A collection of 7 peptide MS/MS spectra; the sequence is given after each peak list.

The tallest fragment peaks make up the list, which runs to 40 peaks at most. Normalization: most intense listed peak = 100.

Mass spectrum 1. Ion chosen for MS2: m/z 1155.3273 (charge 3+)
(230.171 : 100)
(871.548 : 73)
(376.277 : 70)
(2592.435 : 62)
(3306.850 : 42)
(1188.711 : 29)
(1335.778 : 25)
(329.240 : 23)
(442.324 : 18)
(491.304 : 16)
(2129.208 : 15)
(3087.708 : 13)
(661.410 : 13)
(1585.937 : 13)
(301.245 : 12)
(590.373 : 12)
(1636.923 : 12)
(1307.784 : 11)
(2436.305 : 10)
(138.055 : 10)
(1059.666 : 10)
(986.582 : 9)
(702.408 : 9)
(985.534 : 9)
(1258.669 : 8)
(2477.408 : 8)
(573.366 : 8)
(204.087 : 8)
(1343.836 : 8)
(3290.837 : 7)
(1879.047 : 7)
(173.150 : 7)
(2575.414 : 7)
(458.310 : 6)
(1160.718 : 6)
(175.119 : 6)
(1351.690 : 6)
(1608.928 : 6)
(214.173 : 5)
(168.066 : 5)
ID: [TMT6plex]-VLMEK[TMT6plex]EFPGFLENQK[TMT6plex]DPLAVDK[TMT6plex]
Reliability: firm
Bonds covered: 16 of 21 | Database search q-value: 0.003 | Order not shown by the fragments: P8-F10, L11-E12, N13-Q14, P17-L18
Peak annotations:
- 230.171: tag ion
- 301.245: a(1)
- 329.240: b(1)
- 376.277: y(1)
- 442.324: b(2)
- 491.304: y(2)
- 573.366: b(3)
- 590.373: y(3)
- 661.410: y(4)
- 702.408: b(4)
- 871.548: y(6)
- 986.582: y(7)
- 1059.666: b(5)
- 1160.718: a(6)
- 1188.711: b(6)
- 1307.784: a(7)
- 1335.778: b(7)
- 1343.836: y(8)
- 1585.937: y(10)
- 1608.928: a(10)
- 1636.923: b(10)
- 1879.047: b(12)
- 2129.208: y(15)
- 2575.414: b(16)-H2O

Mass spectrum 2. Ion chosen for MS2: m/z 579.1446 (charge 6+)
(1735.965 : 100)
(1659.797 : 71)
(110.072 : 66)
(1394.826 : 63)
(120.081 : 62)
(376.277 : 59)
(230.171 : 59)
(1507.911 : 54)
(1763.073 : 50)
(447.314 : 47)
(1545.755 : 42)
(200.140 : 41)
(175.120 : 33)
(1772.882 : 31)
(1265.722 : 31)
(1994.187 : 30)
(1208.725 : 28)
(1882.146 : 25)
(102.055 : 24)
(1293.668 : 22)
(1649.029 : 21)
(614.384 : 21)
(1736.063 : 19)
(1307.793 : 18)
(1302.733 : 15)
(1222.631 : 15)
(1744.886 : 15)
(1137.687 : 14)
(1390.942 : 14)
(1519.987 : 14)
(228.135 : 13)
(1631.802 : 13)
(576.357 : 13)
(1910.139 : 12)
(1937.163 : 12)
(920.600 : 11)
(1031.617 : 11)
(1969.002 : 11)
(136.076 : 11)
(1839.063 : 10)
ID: [TMT6plex]-RLDYESQTAHDNLLTEQIHSLSIEAK[TMT6plex]
Reliability: good
Bonds covered: 9 of 25 | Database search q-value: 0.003 | Order not shown by the fragments: R1-D3, Y4-T8, H10-D11, L14-I23
Peak annotations:
- 102.055: imm(E)
- 110.072: imm(H)
- 136.076: imm(Y)
- 230.171: tag ion
- 376.277: y(1)
- 447.314: y(2)
- 576.357: y(3)
- 614.384: b(3)
- 1208.725: y(9)-H2O
- 1222.631: b(8)
- 1293.668: b(9)
- 1545.755: b(11)
- 1631.802: a(12)
- 1659.797: b(12)
- 1744.886: a(13)
- 1772.882: b(13)
- 1969.002: b(15)-H2O

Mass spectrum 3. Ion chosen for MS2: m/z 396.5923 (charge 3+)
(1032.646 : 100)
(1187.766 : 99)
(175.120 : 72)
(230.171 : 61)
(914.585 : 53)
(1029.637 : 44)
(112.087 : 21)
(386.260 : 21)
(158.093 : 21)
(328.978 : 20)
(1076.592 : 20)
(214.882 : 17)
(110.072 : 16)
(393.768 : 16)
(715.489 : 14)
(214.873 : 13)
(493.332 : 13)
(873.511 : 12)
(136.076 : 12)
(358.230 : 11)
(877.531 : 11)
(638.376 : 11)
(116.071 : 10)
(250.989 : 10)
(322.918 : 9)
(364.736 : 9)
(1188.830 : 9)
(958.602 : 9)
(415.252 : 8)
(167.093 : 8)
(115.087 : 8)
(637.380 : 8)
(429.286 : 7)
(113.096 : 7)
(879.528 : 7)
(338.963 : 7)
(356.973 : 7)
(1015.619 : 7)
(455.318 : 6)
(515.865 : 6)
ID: [TMT6plex]-QK[TMT6plex]AAGVR
Reliability: firm
Bonds covered: 6 of 6 | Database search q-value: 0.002 | Order not shown by the fragments: none
Peak annotations:
- 112.087: imm(R-NH3)
- 158.093: y(1)-NH3
- 175.120: y(1)
- 230.171: tag ion
- 358.230: b(1)
- 393.768: b(3)(2+)
- 429.286: b(4)(2+)
- 715.489: b(2)
- 914.585: b(5)
- 1187.766: precursor

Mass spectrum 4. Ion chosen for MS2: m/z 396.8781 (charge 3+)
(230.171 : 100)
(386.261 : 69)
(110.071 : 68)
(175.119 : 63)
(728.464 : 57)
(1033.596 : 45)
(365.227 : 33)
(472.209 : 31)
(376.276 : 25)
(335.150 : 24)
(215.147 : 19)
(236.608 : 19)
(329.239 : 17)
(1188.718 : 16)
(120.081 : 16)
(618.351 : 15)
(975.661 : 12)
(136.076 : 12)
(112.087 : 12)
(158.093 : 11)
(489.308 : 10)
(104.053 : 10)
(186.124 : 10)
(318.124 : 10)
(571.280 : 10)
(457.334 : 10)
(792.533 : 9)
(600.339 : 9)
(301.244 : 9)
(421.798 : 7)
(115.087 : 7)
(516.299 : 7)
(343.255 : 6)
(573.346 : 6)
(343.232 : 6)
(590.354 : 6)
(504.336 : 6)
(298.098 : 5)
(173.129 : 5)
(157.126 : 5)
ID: [TMT6plex]-VGMTVHC[Carbamidomethyl]R
Reliability: firm
Bonds covered: 6 of 7 | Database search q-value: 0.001 | Order not shown by the fragments: M3-T4
Peak annotations:
- 104.053: imm(M)
- 110.071: imm(H)
- 112.087: imm(R-NH3)
- 158.093: y(1)-NH3
- 175.119: y(1)
- 230.171: tag ion
- 236.608: y(3)(2+)
- 298.098: internal HC[Carbamidomethyl]
- 301.244: a(1)
- 318.124: y(2)-NH3
- 329.239: b(1)
- 335.150: y(2)
- 386.261: b(2)
- 472.209: y(3)
- 489.308: a(3)
- 571.280: y(4)
- 590.354: a(4)
- 600.339: b(4)-H2O
- 618.351: b(4)

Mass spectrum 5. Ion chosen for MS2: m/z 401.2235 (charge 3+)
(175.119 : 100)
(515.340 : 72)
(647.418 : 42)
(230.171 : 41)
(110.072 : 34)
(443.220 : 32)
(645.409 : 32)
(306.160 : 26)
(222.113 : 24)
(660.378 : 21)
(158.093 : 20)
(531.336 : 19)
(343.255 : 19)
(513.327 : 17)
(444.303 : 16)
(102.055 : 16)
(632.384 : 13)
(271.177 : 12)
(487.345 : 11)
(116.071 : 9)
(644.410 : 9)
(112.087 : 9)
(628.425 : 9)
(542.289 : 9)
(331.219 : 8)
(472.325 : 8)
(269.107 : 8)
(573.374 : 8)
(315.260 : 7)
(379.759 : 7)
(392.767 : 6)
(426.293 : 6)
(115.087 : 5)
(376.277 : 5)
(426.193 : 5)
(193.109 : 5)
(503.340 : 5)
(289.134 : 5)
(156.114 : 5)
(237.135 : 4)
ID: [TMT6plex]-LTSEVHMR
Reliability: firm
Bonds covered: 7 of 7 | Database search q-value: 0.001 | Order not shown by the fragments: none
Peak annotations:
- 102.055: imm(E)
- 110.072: imm(H)
- 112.087: imm(R-NH3)
- 158.093: y(1)-NH3
- 175.119: y(1)
- 222.113: y(3)(2+)
- 230.171: tag ion
- 237.135: internal VH
- 269.107: internal HM
- 289.134: y(2)-NH3
- 306.160: y(2)
- 315.260: a(1)
- 343.255: b(1)
- 426.193: y(3)-NH3
- 426.293: b(2)-H2O
- 443.220: y(3)
- 444.303: b(2)
- 503.340: a(3)
- 513.327: b(3)-H2O
- 531.336: b(3)
- 542.289: y(4)
- 632.384: a(4)
- 660.378: b(4)

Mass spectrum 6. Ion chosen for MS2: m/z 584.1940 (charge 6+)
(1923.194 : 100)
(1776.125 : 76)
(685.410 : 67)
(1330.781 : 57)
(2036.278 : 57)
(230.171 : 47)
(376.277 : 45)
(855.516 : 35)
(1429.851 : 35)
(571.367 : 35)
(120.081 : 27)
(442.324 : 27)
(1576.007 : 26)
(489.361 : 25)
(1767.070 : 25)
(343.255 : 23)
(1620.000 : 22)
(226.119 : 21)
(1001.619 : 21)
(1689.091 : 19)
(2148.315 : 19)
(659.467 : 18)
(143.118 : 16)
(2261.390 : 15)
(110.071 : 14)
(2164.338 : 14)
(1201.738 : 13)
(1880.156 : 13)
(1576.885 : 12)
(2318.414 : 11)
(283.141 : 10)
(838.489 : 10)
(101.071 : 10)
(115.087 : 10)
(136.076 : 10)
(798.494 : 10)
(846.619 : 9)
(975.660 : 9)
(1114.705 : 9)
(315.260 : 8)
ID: [TMT6plex]-IVENLGILTGPQLFSLNK[TMT6plex]EELK[TMT6plex]K[TMT6plex]
Reliability: firm
Bonds covered: 17 of 22 | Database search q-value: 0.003 | Order not shown by the fragments: I7-T9, N17-E19, L21-K22
Peak annotations:
- 101.071: imm(Q)
- 120.081: imm(F)
- 226.119: internal PQ
- 230.171: tag ion
- 283.141: internal GPQ
- 315.260: a(1)
- 343.255: b(1)
- 376.277: y(1)
- 442.324: b(2)
- 571.367: b(3)
- 685.410: b(4)
- 798.494: b(5)
- 838.489: b(6)-NH3
- 846.619: y(3)
- 855.516: b(6)
- 975.660: y(4)
- 1576.007: y(7)
- 1689.091: y(8)
- 1776.125: y(9)
- 1923.194: y(10)
- 2036.278: y(11)
- 2164.338: y(12)
- 2261.390: y(13)
- 2318.414: y(14)

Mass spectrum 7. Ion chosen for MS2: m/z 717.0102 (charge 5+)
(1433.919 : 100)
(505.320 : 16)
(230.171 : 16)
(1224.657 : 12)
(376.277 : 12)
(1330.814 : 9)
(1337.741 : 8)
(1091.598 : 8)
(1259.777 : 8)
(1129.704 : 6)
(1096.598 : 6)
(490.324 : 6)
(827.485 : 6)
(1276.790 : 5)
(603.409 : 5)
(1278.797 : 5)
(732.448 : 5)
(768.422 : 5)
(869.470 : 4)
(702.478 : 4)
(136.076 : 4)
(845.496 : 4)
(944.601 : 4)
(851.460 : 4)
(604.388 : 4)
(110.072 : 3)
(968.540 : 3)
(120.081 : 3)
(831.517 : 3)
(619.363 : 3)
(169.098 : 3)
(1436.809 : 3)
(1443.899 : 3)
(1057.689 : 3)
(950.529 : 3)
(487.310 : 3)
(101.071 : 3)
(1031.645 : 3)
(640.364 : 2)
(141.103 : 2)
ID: [TMT6plex]-SVSHQTVQQLVLEK[TMT6plex]EQALADLNSVEK[TMT6plex]
Reliability: good
Bonds covered: 11 of 25 | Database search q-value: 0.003 | Order not shown by the fragments: S1-H4, L12-S23
Peak annotations:
- 101.071: imm(Q)
- 110.072: imm(H)
- 230.171: tag ion
- 376.277: y(1)
- 487.310: y(2)-H2O
- 505.320: y(2)
- 604.388: y(3)
- 640.364: b(4)
- 768.422: b(5)
- 851.460: b(6)-H2O
- 869.470: b(6)
- 950.529: b(7)-H2O
- 968.540: b(7)
- 1096.598: b(8)
- 1224.657: b(9)
- 1337.741: b(10)
- 1436.809: b(11)

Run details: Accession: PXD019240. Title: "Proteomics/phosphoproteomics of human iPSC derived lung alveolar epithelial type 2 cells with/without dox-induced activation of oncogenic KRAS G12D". The sample analysed here came from Homo sapiens. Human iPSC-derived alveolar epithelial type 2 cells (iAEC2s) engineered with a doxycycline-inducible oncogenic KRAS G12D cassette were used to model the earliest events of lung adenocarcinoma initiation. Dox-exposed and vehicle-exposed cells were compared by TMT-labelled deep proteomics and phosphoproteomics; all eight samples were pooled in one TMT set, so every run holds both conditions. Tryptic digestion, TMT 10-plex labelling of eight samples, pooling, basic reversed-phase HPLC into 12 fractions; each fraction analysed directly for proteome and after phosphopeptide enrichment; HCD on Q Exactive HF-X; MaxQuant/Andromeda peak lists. Digestion: trypsin. Note that the instrument was Q Exactive HF-X. Fragments with a clear isotope pattern were recalculated as singly charged ions.